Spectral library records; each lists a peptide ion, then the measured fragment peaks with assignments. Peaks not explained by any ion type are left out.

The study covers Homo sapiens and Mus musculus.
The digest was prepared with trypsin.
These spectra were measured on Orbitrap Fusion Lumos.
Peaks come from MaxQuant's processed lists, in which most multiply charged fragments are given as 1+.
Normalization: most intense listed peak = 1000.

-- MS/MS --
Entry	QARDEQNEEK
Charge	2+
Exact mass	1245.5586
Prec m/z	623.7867
M/Z,RA,Annotation
129.102,429,y1-H2O
130.086,289,y1-NH3
147.113,337,y1
258.146,420,y2-H2O
276.156,200,y2
387.191,174,y3-H2O
413.184,89,b7-NH3²⁺
421.689,82,b7²⁺
453.216,97,b4-H2O
471.233,137,b4
519.242,117,y4
583.247,120,b5-NH3
600.274,200,b5
711.302,131,b6-NH3
728.335,527,b6
825.354,170,b7-NH3
842.381,252,b7
943.427,385,a8
954.394,146,b8-NH3
971.421,561,b8
1072.468,215,a9
1100.455,411,b9
1246.576,1000,parent
P(correct): 0.99